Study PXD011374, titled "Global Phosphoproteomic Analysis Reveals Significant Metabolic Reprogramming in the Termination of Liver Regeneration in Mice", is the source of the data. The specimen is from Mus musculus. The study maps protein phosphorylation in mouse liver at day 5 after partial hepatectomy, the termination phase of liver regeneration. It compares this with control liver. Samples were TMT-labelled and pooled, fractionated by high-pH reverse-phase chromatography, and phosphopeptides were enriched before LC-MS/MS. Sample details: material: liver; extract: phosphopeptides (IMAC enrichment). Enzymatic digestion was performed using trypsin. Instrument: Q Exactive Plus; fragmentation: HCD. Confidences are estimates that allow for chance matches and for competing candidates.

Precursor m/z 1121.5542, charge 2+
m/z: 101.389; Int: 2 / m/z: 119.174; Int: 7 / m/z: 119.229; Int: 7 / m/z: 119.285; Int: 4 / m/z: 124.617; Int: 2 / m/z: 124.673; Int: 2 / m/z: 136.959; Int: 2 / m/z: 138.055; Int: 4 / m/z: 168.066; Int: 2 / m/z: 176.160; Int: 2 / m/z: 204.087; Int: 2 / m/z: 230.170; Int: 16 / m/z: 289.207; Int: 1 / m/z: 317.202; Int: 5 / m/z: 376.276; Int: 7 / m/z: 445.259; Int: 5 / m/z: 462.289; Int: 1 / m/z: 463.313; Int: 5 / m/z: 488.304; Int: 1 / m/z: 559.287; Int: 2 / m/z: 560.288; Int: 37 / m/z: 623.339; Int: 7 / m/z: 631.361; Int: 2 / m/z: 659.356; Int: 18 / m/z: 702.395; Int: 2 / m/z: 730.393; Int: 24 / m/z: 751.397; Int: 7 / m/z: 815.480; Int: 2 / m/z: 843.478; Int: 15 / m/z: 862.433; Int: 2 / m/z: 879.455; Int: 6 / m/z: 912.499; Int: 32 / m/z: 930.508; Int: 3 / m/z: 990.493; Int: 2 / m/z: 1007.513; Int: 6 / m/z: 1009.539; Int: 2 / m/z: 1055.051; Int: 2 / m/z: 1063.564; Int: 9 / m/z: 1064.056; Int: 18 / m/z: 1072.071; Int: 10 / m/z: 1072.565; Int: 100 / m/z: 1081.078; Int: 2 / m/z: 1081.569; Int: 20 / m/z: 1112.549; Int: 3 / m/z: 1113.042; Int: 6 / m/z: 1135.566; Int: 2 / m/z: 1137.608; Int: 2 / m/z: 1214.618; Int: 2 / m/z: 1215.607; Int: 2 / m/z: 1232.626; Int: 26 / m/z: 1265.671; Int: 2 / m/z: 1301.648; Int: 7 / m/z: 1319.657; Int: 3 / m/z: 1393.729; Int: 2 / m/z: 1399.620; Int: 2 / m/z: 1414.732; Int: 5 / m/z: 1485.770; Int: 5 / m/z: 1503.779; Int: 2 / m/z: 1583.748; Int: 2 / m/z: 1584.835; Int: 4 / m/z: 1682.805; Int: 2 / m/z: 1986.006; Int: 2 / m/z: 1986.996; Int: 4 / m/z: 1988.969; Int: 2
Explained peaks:
376.276: y1
623.339: y3
751.397: y4
879.455: y5
1007.513: y6
1135.566: y7
1232.626: y8
1399.620: y9
1583.748: y11
1682.805: y12
317.202: b1
445.259: b2
560.288: b3
659.356: b4
730.393: b5
843.478: b6
862.433: y5-NH3
990.493: y6-NH3
559.287: y7-H2O 2+
1214.618: y8-H2O
1215.607: y8-NH3
1301.648: y9-H3PO4
1414.732: y10-H3PO4
1485.770: y11-H3PO4
1584.835: y12-H3PO4
912.499: b7-H3PO4
1137.608: b9-H3PO4
1265.671: b10-H3PO4
1393.729: b11-H3PO4
289.207: a1
631.361: a4
702.395: a5
815.480: a6
1072.565: p-H3PO4 2+
1112.549: p-H2O 2+
1113.042: p-NH3 2+
230.170: tag ion
Peptide call: [+229.1629]-SQDVAIS[+79.9663]PQQQQC[+57.0215]SK[+229.1629]
Chance of being right: 0.99
Molecular formula: C84[13C]8H155N24[15N]2O34PS | Precursor error: +3.2 ppm | Intensity explained: 76% | Backbone bonds with an ion: 13 of 14 | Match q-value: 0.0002 | Source protein: Enhancer of mRNA-decapping protein 3 (Edc3, Q8K2D3) | Measured neutral mass: 2241.094 Da | Order not shown by the fragments: C13-S14